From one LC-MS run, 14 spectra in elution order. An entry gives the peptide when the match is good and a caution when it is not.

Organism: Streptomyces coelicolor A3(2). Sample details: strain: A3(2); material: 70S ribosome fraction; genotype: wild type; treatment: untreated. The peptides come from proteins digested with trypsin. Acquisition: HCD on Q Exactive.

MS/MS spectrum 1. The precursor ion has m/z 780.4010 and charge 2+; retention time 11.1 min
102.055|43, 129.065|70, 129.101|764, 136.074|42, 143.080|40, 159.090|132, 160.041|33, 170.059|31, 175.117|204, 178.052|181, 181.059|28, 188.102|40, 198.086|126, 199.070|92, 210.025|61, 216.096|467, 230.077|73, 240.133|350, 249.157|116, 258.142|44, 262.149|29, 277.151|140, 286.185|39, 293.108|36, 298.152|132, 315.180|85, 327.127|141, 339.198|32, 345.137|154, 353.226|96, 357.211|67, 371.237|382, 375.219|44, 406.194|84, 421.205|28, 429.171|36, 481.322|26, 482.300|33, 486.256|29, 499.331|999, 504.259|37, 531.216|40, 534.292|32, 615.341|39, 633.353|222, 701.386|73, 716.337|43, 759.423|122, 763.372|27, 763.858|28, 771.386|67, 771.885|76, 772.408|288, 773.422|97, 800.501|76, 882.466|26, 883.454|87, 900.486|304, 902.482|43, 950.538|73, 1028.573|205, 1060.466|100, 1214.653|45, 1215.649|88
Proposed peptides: {"NTEWKQASDPVRK picked at isotope +1": 0.99}
Formula: C67H107N21O22 | Calculated mass: 1557.7900 Da | Explained intensity: 56% | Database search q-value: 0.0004
What each peak is: 499.331 y4 | 701.386 y6 | 900.486 y8 | 1028.573 y9 | 1214.653 y10 | 216.096 b2 | 345.137 b3 | 531.216 b4 | 1060.466 b9 | 129.101 y1-H2O | 286.185 y2-NH3 | 481.322 y4-H2O | 482.300 y4-NH3 | 882.466 y8-H2O | 883.454 y8-NH3 | 198.086 b2-H2O | 199.070 b2-NH3 | 327.127 b3-H2O | 188.102 a2 | 771.386 precursor-NH3++ | 315.180 int(WK) | 353.226 int(PVR) | 102.055 E immonium | 159.090 W immonium | 771.885 precursor-NH3++ isotope | 1215.649 y10 isotope

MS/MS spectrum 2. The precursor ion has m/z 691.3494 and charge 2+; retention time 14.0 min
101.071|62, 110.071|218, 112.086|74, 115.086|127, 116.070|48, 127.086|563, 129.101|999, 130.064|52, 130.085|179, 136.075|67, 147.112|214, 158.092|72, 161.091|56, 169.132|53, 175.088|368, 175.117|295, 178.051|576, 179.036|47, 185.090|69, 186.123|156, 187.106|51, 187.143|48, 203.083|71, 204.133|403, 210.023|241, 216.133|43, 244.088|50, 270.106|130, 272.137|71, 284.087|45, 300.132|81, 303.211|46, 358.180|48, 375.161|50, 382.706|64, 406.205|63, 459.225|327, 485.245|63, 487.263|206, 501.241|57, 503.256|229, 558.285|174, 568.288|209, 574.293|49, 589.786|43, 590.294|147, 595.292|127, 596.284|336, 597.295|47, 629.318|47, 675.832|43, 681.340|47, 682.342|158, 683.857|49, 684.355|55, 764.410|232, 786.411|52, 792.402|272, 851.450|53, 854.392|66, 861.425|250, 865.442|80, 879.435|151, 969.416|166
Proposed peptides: {"TSGGRHPVSPW[Oxidation]GK": 0.75}
What each peak is: 147.112 y1 | 204.133 y2 | 406.205 y3 | 503.256 y4 | 590.294 y5 | 786.411 y7 | 459.225 b5 | 596.284 b6 | 792.402 b8 | 879.435 b9 | 589.786 b11++ | 129.101 y1-H2O | 130.085 y1-NH3 | 186.123 y2-H2O | 187.106 y2-NH3 | 485.245 y4-H2O | 861.425 b9-H2O | 161.091 a2 | 568.288 a6 | 764.410 a8 | 682.342 precursor-H2O++ | 358.180 int(SGGR) | 110.071 H immonium | 112.086 R-NH3 immonium

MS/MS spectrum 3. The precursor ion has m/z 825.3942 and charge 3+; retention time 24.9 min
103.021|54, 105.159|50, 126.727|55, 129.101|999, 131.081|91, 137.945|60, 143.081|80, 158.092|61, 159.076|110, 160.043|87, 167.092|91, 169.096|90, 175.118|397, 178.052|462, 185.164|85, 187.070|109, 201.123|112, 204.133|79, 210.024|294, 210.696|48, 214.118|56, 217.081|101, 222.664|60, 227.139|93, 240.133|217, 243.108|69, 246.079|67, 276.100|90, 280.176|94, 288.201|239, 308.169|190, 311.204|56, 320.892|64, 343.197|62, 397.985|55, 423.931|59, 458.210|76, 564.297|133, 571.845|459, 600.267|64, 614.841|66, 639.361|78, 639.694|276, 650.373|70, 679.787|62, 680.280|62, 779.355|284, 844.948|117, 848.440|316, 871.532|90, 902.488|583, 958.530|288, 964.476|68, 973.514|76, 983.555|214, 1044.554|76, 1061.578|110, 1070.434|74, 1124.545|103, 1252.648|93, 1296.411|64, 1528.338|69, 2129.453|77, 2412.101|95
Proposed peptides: {"VGGSAEDAAADGSVNGAAAPAAVTGSTAK picked at isotope +1": 0.55}
What each peak is: 564.297 y6 | 902.488 y10 | 973.514 y11 | 1044.554 y12 | 214.118 b3 | 201.123 y2-NH3 | 1070.434 b13-H2O | 129.101 a2 | 240.133 int(AAP) | 243.108 int(NGA) | 343.197 int(AAVT)

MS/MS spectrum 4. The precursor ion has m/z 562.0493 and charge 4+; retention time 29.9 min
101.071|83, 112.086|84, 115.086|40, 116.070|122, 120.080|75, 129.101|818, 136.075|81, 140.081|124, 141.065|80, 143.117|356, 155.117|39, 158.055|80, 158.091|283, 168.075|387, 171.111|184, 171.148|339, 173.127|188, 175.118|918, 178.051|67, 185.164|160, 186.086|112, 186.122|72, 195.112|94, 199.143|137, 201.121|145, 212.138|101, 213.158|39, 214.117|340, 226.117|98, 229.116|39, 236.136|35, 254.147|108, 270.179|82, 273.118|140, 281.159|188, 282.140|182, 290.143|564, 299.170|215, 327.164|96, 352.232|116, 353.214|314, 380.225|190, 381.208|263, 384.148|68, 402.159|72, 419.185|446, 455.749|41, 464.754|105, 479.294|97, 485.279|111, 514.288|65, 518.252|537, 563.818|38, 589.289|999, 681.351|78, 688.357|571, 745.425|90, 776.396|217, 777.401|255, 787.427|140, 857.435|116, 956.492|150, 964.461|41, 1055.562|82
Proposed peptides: {"QGLVVSDK[Carbamidomethyl]MDKTVVVAVEDR": 0.20, "QGLVVSDKMDK[Carbamidomethyl]TVVVAVEDR": 0.05}
What each peak is (best match): 175.118 y1 | 290.143 y2 | 419.185 y3 | 518.252 y4 | 589.289 y5 | 688.357 y6 | 787.427 y7 | 681.351 y12++ | 186.086 b2 | 299.170 b3 | 273.118 y2-NH3 | 402.159 y3-NH3 | 168.075 b2-H2O | 281.159 b3-H2O | 282.140 b3-NH3 | 380.225 b4-H2O | 381.208 b4-NH3 | 479.294 b5-H2O | 101.071 a1 | 158.091 a2 | 143.117 int(GL-CO) | 171.111 int(GL) | 171.148 int(VV-CO) | 173.127 int(TV-CO) | 185.164 int(LV-CO) | 199.143 int(VV) | 201.121 int(TV) | 213.158 int(LV) | 229.116 int(VE) | 270.179 int(GLV) | 112.086 R-NH3 immonium

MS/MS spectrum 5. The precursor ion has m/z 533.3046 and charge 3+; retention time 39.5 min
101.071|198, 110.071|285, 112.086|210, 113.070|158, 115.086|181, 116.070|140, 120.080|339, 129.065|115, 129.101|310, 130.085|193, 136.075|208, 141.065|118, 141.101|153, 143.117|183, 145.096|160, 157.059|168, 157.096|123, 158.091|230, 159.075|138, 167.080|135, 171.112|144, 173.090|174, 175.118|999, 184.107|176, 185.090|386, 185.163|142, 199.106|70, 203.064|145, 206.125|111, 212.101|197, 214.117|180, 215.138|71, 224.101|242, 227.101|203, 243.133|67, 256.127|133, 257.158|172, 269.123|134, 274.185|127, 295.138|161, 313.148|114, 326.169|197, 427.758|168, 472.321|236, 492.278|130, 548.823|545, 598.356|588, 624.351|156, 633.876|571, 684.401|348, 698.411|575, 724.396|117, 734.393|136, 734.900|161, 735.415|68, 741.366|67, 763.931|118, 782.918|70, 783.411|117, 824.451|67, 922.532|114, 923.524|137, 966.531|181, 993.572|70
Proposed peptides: {"AGTTAVLERPEVVVR picked at isotope +1": 0.99}
Formula: C69H121N21O22 | Calculated mass: 1595.8995 Da | Explained intensity: 56% | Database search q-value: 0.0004
What each peak is: 175.118 y1 | 274.185 y2 | 472.321 y4 | 698.411 y6 | 427.758 y7++ | 492.278 y8++ | 548.823 y9++ | 598.356 y10++ | 633.876 y11++ | 684.401 y12++ | 129.065 b2 | 158.091 y1-NH3 | 257.158 y2-NH3 | 966.531 y8-NH3 | 212.101 b3-H2O | 313.148 b4-H2O | 101.071 a2 | 141.065 int(GT-H2O) | 143.117 int(AV-CO) | 145.096 int(TA-CO) | 159.075 int(GT) | 171.112 int(AV) | 173.090 int(TA) | 199.106 int(PE-CO) | 215.138 int(LE-CO) | 227.101 int(PE) | 243.133 int(LE) | 326.169 int(PEV) | 112.086 R-NH3 immonium

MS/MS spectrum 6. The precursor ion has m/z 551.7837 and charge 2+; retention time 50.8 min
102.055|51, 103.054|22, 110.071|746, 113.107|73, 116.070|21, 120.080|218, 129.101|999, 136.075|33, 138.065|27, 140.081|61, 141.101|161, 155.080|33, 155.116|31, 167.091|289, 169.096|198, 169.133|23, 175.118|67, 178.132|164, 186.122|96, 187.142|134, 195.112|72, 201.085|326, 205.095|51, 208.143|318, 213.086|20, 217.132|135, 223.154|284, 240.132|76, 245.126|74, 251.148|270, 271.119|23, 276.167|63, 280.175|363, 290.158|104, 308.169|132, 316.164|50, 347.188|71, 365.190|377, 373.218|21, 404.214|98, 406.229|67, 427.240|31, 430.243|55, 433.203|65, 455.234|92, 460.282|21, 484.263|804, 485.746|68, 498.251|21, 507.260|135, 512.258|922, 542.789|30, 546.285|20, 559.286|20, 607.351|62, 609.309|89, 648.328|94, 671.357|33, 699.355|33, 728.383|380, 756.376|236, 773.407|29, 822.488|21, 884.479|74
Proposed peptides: {"[Carbamidomethyl]-HLGFPFKEA": 0.35, "HLGFPFK[Carbamidomethyl]EA": 0.15}
What each peak is (best match): 347.188 y3 | 308.169 b2 | 365.190 b3 | 512.258 b4 | 609.309 b5 | 756.376 b6 | 884.479 b7 | 507.260 b8++ | 201.085 y2-H2O | 290.158 b2-H2O | 498.251 b8-H2O++ | 167.091 a1 | 280.175 a2 | 484.263 a4 | 728.383 a6 | 205.095 int(GF) | 217.132 int(FP-CO) | 245.126 int(FP) | 276.167 int(FK) | 373.218 int(PFK) | 102.055 E immonium | 110.071 H immonium | 120.080 F immonium

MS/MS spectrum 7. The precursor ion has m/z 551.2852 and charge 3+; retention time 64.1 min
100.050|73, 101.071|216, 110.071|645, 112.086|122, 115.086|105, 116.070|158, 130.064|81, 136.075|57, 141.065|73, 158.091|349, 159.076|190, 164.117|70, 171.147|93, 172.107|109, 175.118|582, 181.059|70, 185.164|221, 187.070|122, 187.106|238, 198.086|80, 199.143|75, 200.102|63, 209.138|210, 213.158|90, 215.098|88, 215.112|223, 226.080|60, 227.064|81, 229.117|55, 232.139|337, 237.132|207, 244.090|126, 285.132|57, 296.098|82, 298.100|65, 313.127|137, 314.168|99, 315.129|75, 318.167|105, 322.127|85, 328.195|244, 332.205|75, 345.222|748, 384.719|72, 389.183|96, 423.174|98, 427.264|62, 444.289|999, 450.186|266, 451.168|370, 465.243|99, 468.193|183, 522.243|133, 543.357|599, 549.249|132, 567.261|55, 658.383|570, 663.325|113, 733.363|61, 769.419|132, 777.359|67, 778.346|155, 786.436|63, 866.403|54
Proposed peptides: {"QW[Oxidation]HVIDAQDVVLGR": 0.75}
What each peak is: 175.118 y1 | 232.139 y2 | 345.222 y3 | 444.289 y4 | 543.357 y5 | 658.383 y6 | 786.436 y7 | 468.193 b3 | 567.261 b4 | 866.403 b7 | 158.091 y1-NH3 | 215.112 y2-NH3 | 328.195 y3-NH3 | 427.264 y4-NH3 | 769.419 y7-NH3 | 384.719 y7-H2O++ | 313.127 b2-H2O | 450.186 b3-H2O | 451.168 b3-NH3 | 549.249 b4-H2O | 663.325 b5-NH3 | 777.359 b6-H2O | 778.346 b6-NH3 | 389.183 b6-H2O++ | 101.071 a1 | 159.076 int(DA-CO) | 171.147 int(VV-CO) | 172.107 int(AQ-CO) | 185.164 int(VI-CO) | 187.070 int(DA) | 199.143 int(VV) | 200.102 int(AQ) | 209.138 int(HV-CO) | 213.158 int(VI) | 229.117 int(ID) | 237.132 int(HV) | 244.090 int(QD) | 314.168 int(DVV) | 315.129 int(DAQ) | 465.243 int(HVID) | 110.071 H immonium | 112.086 R-NH3 immonium

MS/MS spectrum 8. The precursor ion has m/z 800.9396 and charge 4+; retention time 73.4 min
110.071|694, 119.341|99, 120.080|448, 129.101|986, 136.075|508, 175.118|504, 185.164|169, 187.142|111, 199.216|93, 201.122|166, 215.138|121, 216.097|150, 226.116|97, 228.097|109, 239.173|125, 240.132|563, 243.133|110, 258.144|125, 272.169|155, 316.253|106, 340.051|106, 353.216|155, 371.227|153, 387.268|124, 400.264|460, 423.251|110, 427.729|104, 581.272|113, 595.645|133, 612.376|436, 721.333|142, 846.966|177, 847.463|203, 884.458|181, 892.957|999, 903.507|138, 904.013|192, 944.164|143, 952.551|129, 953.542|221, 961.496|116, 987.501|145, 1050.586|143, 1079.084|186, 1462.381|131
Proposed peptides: {"EKLTSALTEAGGHVLPEQDGALRVTGLALPR picked at isotope +1": 0.55}
What each peak is: 175.118 y1 | 272.169 y2 | 612.376 y12++ | 846.966 y16++ | 903.507 y17++ | 258.144 b2 | 371.227 b3 | 240.132 b2-H2O | 353.216 b3-H2O | 110.071 H immonium | 847.463 y16++ isotope | 904.013 y17++ isotope

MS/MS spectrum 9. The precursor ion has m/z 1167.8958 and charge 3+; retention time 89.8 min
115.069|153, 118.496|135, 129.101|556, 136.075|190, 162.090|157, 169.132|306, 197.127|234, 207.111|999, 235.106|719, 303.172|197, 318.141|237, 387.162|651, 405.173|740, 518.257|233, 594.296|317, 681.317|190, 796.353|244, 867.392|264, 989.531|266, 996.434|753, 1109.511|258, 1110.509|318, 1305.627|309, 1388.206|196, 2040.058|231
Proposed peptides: {"SFTSIYGDGAEDLLKPISEGNPVIEASDQYAGR picked at isotope +2": 0.85}
Formula: C153H235N39O55 | Calculated mass: 3498.6791 Da | Explained intensity: 74% | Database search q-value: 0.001
What each peak is: 303.172 y3 | 594.296 y5 | 796.353 y7 | 867.392 y8 | 996.434 y9 | 1109.511 y10 | 1305.627 y12 | 235.106 b2 | 318.141 b3-H2O | 405.173 b4-H2O | 518.257 b5-H2O | 681.317 b6-H2O | 207.111 a2 | 169.132 int(PV-CO) | 197.127 int(PV) | 136.075 Y immonium | 1110.509 y10 isotope

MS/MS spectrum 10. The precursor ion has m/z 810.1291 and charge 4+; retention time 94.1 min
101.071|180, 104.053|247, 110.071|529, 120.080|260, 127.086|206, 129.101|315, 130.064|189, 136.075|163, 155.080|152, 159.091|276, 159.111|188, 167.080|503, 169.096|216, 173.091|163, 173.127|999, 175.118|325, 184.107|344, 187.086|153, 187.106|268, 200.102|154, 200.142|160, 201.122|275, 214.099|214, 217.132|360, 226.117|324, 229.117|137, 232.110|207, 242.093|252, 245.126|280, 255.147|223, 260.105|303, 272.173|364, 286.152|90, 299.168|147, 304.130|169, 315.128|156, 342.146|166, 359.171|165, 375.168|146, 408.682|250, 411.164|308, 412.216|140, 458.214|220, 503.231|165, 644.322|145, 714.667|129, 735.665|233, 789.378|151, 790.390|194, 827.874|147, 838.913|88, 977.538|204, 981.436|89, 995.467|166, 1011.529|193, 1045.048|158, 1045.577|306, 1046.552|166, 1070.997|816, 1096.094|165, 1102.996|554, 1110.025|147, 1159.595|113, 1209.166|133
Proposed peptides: not identified

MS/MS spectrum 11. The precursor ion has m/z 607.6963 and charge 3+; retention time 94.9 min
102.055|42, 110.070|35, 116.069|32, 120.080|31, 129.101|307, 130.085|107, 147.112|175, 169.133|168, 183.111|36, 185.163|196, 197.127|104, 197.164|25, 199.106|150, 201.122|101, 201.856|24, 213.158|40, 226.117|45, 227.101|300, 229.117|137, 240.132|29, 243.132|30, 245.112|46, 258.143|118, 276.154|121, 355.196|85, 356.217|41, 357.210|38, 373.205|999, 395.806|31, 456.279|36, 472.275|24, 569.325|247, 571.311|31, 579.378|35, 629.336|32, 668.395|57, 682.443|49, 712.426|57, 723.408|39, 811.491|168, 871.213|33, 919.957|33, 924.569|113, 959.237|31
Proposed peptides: {"VLDKLLELVEVPVPEK picked at isotope +1": 0.99}
Formula: C85H146N18O25 | Calculated mass: 1819.0707 Da | Explained intensity: 86% | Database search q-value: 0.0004
What each peak is: 147.112 y1 | 276.154 y2 | 373.205 y3 | 472.275 y4 | 569.325 y5 | 668.395 y6 | 213.158 b2 | 456.279 b4 | 682.443 b6 | 811.491 b7 | 924.569 b8 | 129.101 y1-H2O | 130.085 y1-NH3 | 258.143 y2-H2O | 355.196 y3-H2O | 185.163 a2 | 169.133 int(VP-CO) | 197.127 int(VP) | 199.106 int(PE-CO) | 201.122 int(LD-CO) | 227.101 int(PE) | 229.117 int(LD) | 243.132 int(LE) | 356.217 int(LLE) | 357.210 int(LDK) | 102.055 E immonium

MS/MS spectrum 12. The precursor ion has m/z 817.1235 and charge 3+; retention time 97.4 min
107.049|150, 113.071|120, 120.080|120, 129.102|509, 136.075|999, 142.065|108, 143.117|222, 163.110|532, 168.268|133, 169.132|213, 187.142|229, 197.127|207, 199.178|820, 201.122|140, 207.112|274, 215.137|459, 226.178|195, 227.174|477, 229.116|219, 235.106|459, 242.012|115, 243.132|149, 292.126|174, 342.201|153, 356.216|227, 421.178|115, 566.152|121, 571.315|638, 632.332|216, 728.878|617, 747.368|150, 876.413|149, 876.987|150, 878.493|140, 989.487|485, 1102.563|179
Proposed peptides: {"LLELVEVPVPEKLLEDEINTR picked at isotope +1": 0.90}
Formula: C110H186N26O36 | Calculated mass: 2447.3523 Da | Explained intensity: 34% | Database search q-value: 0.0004
What each peak is: 632.332 y5 | 747.368 y6 | 876.413 y7 | 989.487 y8 | 1102.563 y9 | 728.878 y12++ | 227.174 b2 | 356.216 b3 | 199.178 a2 | 342.201 int(ELV)

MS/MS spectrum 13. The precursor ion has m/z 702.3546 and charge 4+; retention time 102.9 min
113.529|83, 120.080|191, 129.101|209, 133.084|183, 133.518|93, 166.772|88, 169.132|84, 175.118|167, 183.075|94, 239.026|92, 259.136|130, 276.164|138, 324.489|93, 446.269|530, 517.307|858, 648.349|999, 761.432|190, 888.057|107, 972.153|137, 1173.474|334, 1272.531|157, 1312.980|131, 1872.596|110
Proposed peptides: {"FYDREMTTEVLKEATEVIMAAVTR picked at isotope +3": 0.90}
Formula: C122H199N31O40S2 | Calculated mass: 2802.3932 Da | Explained intensity: 71% | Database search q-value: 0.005
What each peak is: 175.118 y1 | 276.164 y2 | 446.269 y4 | 517.307 y5 | 648.349 y6 | 761.432 y7 | 1173.474 b9 | 1272.531 b10 | 259.136 y2-NH3 | 120.080 F immonium

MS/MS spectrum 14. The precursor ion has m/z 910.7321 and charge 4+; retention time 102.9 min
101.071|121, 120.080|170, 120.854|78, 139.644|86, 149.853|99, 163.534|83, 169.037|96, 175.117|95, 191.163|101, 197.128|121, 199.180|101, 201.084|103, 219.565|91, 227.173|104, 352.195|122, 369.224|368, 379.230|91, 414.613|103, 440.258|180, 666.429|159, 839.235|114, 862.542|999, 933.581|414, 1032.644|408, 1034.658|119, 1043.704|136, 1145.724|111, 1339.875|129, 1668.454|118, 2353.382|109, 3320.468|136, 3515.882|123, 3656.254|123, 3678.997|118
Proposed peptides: {"LLGQLSQLAAQTGAEMTC[Carbamidomethyl]VFDGAELVAPVLLAPPR picked at isotope +3": 0.90}
Formula: C161H266N42O49S2 | Calculated mass: 3635.9055 Da | Explained intensity: 65% | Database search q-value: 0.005
What each peak is: 175.117 y1 | 369.224 y3 | 440.258 y4 | 666.429 y6 | 862.542 y8 | 933.581 y9 | 1032.644 y10 | 1145.724 y11 | 227.173 b2 | 352.195 y3-NH3 | 199.180 a2 | 197.128 int(PV) | 201.084 int(AE) | 379.230 int(LAPP) | 101.071 Q immonium | 120.080 F immonium